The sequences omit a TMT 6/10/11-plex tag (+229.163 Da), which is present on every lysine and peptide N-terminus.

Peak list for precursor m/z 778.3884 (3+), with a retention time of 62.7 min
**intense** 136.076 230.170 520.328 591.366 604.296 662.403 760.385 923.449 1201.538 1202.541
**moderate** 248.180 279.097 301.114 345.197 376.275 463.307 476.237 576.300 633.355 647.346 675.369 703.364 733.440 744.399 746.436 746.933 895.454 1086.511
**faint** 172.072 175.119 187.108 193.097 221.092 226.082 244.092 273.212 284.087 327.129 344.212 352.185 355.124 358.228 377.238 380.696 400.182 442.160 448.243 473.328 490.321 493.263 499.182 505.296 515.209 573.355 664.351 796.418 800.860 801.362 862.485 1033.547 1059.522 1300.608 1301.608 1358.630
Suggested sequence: DMQVGYYDVGNEAAAGSK, probability 99%
Modified residues: only the fixed ones | Theoretical neutral mass: 2332.1411 Da | Bonds covered: 16 of 17 | From protein: Neuroendocrine protein 7B2 (7B2, Q59E04) | Residues: 53-70 | Species: Drosophila melanogaster | Order not fixed by the main ion series: G10-N11
Annotated peaks:
136.076  imm Y
172.072  internal-GN
193.097  internal-GY-CO
221.092  internal-GY
226.082  internal-NE-H2O
230.170  intact tag
244.092  internal-NE
279.097  internal-YD
301.114  internal-GNE
345.197  b1
376.275  y1
400.182  internal-VGNE
442.160  internal-YYD
448.243  a2
463.307  y2
476.237  b2
499.182  internal-GYYD
520.328  y3
573.355  y4-H2O
576.300  a3
591.366  y4
604.296  b3
662.403  y5
675.369  a4
703.364  b4
733.440  y6
760.385  b5
862.485  y7
895.454  a6
923.449  b6
1033.547  y9
1086.511  b7
1201.538  b8
1202.541  b8 isotope
1300.608  b9
1301.608  b9 isotope

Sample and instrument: The material is from Drosophila melanogaster. Sample conditions: run type: fraction series; strain: w1118; material: thorax (skeletal muscle), male; mixed conditions: age 1 week and 8 weeks; fraction: 8. Protease used: trypsin. Precursors were fragmented using HCD; instrument: Orbitrap Fusion.